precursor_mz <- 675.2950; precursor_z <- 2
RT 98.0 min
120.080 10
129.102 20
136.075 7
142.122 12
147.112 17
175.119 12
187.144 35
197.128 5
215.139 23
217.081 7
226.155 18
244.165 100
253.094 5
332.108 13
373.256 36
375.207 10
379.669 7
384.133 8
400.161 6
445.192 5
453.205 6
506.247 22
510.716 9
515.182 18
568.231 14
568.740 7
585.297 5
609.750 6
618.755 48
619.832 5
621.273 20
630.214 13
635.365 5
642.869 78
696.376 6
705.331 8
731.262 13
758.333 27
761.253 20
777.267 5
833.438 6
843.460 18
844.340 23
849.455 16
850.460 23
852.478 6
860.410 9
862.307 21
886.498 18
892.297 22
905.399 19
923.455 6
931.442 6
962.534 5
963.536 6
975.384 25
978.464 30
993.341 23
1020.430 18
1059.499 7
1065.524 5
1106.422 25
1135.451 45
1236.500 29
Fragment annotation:
120.080 → immonium F
129.102 → y1-18
147.112 → y1
187.144 → a2
197.128 → b2-18
215.139 → b2
217.081 → int TD
226.155 → y2-18
244.165 → y2
253.094 → int HD
332.108 → int TDD
375.207 → y3
379.669 → y6^2+
384.133 → int HDM
400.161 → int DFH
445.192 → b4
453.205 → y7^2+
506.247 → y4
510.716 → y8^2+
568.231 → y9^2+
609.750 → y10-18^2+
618.755 → y10^2+
621.273 → y5
758.333 → y6
844.340 → b7
905.399 → y7
975.384 → b8
1020.430 → y8
1106.422 → b9
1135.451 → y9
1236.500 → y10
Shortlist: {"ITDDFHDMMPK": 0.99}
Elemental formula: C58H88N14O19S2 | Theoretical neutral mass: 1348.5792 Da | Bond coverage: 10 of 10 | Protein: Endoplasmin (HSP90B1, P14625) | Species: Homo sapiens | Specificity: one end was not made by the enzyme

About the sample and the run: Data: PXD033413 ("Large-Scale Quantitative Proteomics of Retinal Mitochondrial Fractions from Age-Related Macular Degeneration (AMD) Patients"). Species of origin: Homo sapiens. Experimental condition: material: retinal pigment epithelium, organelle-enriched fraction; clinical group: early AMD (Minnesota Grading System stage 2). Proteolysis was carried out with trypsin. Mass spectrometer: Orbitrap Fusion Lumos.